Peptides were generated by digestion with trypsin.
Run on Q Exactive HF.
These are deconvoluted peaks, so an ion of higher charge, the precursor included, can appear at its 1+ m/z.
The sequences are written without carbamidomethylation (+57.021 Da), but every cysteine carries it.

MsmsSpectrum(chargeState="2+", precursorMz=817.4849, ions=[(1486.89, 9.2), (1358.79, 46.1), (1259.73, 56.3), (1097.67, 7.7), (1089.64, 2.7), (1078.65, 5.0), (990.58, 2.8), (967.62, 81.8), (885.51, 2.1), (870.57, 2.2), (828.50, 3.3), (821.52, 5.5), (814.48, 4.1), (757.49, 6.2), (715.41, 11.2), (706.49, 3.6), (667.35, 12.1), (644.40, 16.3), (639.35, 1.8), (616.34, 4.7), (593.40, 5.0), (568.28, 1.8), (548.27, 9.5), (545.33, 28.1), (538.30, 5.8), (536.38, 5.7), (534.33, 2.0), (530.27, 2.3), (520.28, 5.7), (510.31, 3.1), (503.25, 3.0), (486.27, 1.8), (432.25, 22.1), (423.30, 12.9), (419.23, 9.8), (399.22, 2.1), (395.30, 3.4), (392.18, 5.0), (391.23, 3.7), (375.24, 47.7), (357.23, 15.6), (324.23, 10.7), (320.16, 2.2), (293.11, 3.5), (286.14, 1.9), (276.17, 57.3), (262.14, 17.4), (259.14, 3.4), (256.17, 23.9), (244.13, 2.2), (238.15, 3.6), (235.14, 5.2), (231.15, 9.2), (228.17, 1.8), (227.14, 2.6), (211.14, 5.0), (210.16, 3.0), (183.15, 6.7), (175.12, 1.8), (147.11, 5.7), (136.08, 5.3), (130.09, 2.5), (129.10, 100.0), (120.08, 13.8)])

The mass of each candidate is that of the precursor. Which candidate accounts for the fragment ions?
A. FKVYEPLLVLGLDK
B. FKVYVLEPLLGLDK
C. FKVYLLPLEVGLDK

Answer: A

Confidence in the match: confident
Assignments: {"y1-H2O": 129.10, "y9": 967.62, "b2": 276.17, "b3": 375.24, "y12": 1358.79, "y5": 545.33, "y4": 432.25, "y2": 262.14, "y6": 644.40, "b3-H2O": 357.23, "imm(F)": 120.08, "int PLLV": 423.30, "b5": 667.35, "int PLL": 324.23, "y13": 1486.89, "int PL-CO": 183.15, "y7": 757.49, "b4": 538.30, "int KVYE": 520.28, "y1": 147.11, "int PLLVL": 536.38, "imm(Y)": 136.08, "int PLLVLG": 593.40, "int VYE": 392.18, "y10-H2O": 1078.65, "int PL": 211.14, "int KVY": 391.23, "int YE": 293.11, "b2-NH3": 259.14, "a4": 510.31, "int YEPL": 503.25, "b8": 990.58, "b9": 1089.64, "y1-NH3": 130.09, "y8": 870.57, "y2-H2O": 244.13, "int LGLD": 399.22, "int GLD": 286.14, "int KV": 228.17, "a5": 639.35}